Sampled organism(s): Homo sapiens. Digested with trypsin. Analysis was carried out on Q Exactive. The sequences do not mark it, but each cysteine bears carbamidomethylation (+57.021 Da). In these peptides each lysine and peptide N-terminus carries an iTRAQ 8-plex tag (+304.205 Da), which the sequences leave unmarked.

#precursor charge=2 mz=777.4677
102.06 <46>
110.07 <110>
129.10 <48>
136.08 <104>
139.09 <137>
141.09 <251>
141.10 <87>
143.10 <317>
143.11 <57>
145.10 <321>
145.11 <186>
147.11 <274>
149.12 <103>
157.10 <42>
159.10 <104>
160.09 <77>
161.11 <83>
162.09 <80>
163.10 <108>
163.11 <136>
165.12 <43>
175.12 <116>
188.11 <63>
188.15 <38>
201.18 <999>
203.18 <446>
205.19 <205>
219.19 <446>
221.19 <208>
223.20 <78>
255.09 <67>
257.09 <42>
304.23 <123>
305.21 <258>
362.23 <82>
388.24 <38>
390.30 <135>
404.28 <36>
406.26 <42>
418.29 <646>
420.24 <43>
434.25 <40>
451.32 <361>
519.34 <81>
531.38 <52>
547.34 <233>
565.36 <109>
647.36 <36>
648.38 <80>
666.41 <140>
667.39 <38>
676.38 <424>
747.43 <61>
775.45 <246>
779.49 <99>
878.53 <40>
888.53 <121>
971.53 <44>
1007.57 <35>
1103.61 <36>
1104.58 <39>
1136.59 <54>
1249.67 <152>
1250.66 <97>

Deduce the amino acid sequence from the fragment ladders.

With a charge of 2+, the precursor at m/z 777.4677 amounts to 1552.921 Da as a neutral molecule.

y series, C-terminal residue first, counted from water plus a proton (19.018):
y1 451.32: +432.30 = K(+304.21)
y2 565.36: +114.04 = N
y3 666.41: +101.05 = T
y4 779.49: +113.08 = L/I
Last y ion to whole peptide (MH+): 774.44 = an unresolved gap

Series: b; read from: N-terminus; start: a proton (1.007):
b1 418.29: +417.28 = L/I with the terminal +304.21
b2 547.34: +129.05 = E
b3 676.38: +129.04 = E
b4 775.45: +99.07 = V
b5 888.53: +113.08 = L/I
b7 1103.61: +215.08 = a gap that could be N + T, or Q + S
From: last b ion; to: whole peptide (MH+ - H2O); difference: 432.31 = K(+304.21)

Peptide: LEEVLTNK | calculated mass: 1552.929 Da. The mass differences alone cannot distinguish L from I.

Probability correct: 0.99
Ions assigned: 418.29 -> b1; 676.38 -> b3; 451.32 -> y1; 305.21 -> intact tag; 775.45 -> b4; 547.34 -> b2; 666.41 -> y3; 390.30 -> a1; 888.53 -> b5; 565.36 -> y2; 779.49 -> y4; 519.34 -> a2; 648.38 -> a3; 102.06 -> immonium E; 1103.61 -> b7